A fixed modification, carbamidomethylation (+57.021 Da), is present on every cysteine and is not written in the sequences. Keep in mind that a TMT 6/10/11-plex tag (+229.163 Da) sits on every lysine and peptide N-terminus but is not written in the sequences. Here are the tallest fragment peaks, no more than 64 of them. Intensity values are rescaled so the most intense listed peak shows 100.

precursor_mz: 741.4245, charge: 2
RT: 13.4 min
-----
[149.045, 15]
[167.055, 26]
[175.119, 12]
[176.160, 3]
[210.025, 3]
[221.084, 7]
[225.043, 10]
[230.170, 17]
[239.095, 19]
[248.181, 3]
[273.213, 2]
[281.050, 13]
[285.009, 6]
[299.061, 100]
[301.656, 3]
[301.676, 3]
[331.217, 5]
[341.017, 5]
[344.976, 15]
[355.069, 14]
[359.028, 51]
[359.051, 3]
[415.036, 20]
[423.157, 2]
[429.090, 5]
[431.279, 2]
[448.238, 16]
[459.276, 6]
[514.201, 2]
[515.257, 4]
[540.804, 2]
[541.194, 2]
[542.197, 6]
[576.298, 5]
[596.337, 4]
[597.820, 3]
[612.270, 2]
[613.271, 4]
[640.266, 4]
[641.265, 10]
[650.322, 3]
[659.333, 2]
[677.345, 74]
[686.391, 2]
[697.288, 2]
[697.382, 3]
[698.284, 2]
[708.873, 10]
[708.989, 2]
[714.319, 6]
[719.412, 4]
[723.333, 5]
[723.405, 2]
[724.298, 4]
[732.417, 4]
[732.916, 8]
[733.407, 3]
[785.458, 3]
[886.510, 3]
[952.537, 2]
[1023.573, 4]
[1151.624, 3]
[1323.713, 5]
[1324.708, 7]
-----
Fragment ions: y1 at 175.119; tag ion at 230.170; b1 at 331.217; a2 at 431.279; b2 at 459.276; b8 2+ at 540.804; b3 at 596.337; b9 2+ at 597.820; y6 at 686.391; b4 at 697.382; prec-H2O 2+ at 732.417; prec-NH3 2+ at 732.916; y7 at 785.458; y8 at 886.510; b7 at 952.537; y9 at 1023.573; y10 at 1151.624
Shortlist: {"TQHTVGVQNIR": "90%"}
Mods: only the fixed ones | Calculated mass: 1480.8313 Da | Mass error: +2.1 ppm | Matched intensity: 14% | Protein: Formate dehydrogenase-N subunit alpha (fdnG, A0ABX6NFB8) | Residues: 405-415 | Neutral mass: 1480.834 Da | Termini: one end was not made by the enzyme | Order not fixed by the main ion series: G6-V7

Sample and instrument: The biological material was derived from Oceanidesulfovibrio marinus. Sample details: run type: fraction series; strain: CS1; material: cells. Proteins were proteolysed with trypsin. Fragmentation was carried out by HCD, with Q Exactive Plus as the instrument.